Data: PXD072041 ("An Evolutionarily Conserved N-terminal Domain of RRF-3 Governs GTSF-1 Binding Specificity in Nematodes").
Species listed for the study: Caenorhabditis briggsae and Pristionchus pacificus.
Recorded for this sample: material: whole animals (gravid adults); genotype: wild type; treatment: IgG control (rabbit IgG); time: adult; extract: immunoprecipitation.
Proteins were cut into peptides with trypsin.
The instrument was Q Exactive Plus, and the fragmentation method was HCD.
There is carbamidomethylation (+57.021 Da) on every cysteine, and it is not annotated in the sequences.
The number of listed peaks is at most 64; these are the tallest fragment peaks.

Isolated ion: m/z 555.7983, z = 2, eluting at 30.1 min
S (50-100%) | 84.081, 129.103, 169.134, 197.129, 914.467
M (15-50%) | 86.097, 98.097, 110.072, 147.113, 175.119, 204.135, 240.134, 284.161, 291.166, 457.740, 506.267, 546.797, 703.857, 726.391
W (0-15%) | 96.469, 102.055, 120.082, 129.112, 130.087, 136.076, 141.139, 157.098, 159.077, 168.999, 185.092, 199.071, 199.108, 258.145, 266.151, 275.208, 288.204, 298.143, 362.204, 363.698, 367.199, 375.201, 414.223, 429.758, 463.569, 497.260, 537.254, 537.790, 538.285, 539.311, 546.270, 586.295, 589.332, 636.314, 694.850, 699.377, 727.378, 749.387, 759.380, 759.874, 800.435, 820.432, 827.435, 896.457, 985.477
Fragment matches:
b_2	197.129
a_2	169.134
y_1-18	129.103
y_9	914.467
K-17 immonium	84.081
H immonium	110.072
L/I immonium	86.097
precursor-18^2	546.797
y_2	204.135
y_7	726.391
y_3	291.166
a_1	98.097
y_9^2	457.740
y_1	147.113
b_3	284.161
b_4-18	367.199
y_8	827.435
y_1-17	130.087
y_6	589.332
y_4	362.204
b_8	820.432
y_7^2	363.698
b_6	636.314
y_8^2	414.223
internal AS	159.077
y_9-18	896.457
b_3-18	266.151
b_7^2	375.201
Top candidate: [Delta:H(2)C(2)]-VASTHNIASGK
Confidence in the match: outside chance
Other possibilities: -